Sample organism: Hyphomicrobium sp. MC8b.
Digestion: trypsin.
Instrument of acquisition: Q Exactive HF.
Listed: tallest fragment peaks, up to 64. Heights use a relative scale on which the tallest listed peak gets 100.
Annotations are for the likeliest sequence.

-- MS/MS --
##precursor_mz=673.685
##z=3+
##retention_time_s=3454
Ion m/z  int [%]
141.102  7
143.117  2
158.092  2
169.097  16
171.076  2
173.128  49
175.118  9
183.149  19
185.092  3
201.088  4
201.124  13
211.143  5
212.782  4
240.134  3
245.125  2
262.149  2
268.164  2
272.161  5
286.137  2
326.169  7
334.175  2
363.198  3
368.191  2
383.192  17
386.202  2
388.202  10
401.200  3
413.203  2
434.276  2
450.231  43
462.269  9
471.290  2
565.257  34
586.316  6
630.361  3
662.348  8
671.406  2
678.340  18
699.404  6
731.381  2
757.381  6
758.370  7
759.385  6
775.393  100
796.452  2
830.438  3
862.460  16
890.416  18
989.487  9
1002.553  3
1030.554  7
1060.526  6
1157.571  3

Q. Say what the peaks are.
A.
m/z 175.118: y1 +R
m/z 262.149: y2 +S
m/z 363.198: y3 +T
m/z 450.231: y4 +S
m/z 565.257: y5 +D
m/z 678.340: y6 +L
m/z 775.393: y7 +P
m/z 388.202: y7 2+
m/z 890.416: y8 +D
m/z 989.487: y9 +V
m/z 1060.526: y10 +A
m/z 1157.571: y11 +P
m/z 201.124: b2 +SI
m/z 272.161: b3 +A
m/z 401.200: b4 +E
m/z 586.316: b6 +KG
m/z 699.404: b7 +I
m/z 862.460: b8 +Y
m/z 1030.554: b10 +PA
m/z 158.092: y1-NH3
m/z 245.125: y2-NH3
m/z 757.381: y7-H2O
m/z 758.370: y7-NH3
m/z 383.192: b4-H2O
m/z 662.348: b13-H2O 2+
m/z 173.128: a2
m/z 671.406: a7
m/z 1002.553: a10
m/z 141.102: int PA-CO
m/z 169.097: int PA
m/z 183.149: int PL-CO
m/z 201.088: int AE
m/z 211.143: int PL
m/z 268.164: int PAV
m/z 286.137: int AVD
m/z 326.169: int DPL
m/z 334.175: int GIY
m/z 386.202: int AEKG
m/z 413.203: int PLDS
m/z 462.269: int KGIY

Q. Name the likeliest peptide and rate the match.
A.
- SIAEKGIYPAVDPLDSTSR - 0.99

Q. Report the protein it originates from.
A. ATP synthase subunit beta (atpD, A0A1I7NTC5, Hyphomicrobium facile), residues 338 to 356.

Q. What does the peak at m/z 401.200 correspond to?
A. What appears at m/z 401.200 is b4, namely the first 4 residues (SIAE), charge 1+.

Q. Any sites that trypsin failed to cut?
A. Cleavage did not occur after K5; the total is 1.